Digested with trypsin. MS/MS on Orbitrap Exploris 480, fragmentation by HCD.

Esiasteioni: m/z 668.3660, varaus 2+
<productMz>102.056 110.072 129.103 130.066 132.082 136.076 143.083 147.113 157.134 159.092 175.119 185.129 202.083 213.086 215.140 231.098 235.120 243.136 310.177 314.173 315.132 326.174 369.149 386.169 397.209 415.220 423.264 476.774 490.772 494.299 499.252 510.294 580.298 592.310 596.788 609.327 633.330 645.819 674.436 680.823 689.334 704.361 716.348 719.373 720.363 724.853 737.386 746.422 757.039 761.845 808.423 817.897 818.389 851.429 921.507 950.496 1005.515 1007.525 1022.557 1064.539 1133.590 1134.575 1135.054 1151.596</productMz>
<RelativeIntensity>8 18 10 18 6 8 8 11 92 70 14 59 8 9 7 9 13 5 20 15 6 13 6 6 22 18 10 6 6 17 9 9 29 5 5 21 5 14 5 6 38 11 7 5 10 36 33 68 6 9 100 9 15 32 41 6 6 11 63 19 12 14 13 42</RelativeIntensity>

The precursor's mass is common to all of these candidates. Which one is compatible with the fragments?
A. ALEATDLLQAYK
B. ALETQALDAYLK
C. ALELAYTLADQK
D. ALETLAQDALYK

Candidate D. Tally of matched b and y ions: 6 for A, 10 for B, 5 for C and 13 for D.

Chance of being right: 99%
Interpreted peaks: Imm-E = 102.056 | y1-H2O+ = 129.103 | Imm-Y = 136.076 | y1+ = 147.113 | a2+ = 157.134 | b2+ = 185.129 | int(ET-H2O) = 213.086 | int(TL) = 215.140 | int(ET) = 231.098 | int(LE) = 243.136 | y2+ = 310.177 | b3+ = 314.173 | int(AQD) = 315.132 | int(AQDA) = 386.169 | b4-H2O+ = 397.209 | b4+ = 415.220 | y3+ = 423.264 | y4+ = 494.299 | b5-H2O+ = 510.294 | y5+ = 609.327 | y6-H2O+ = 719.373 | y6-NH3+ = 720.363 | y6+ = 737.386 | y7+ = 808.423 | y8+ = 921.507 | y9+ = 1022.557 | y10-H2O+ = 1133.590 | y10-NH3+ = 1134.575 | y10+ = 1151.596
Likely also present: SGGAGGVFADLETR [z=2] - y1+ = 175.119 | b3+ = 202.083 | y6+ = 704.361 | y7+ = 851.429 | y8+ = 950.496 | y9+ = 1007.525 | y10+ = 1064.539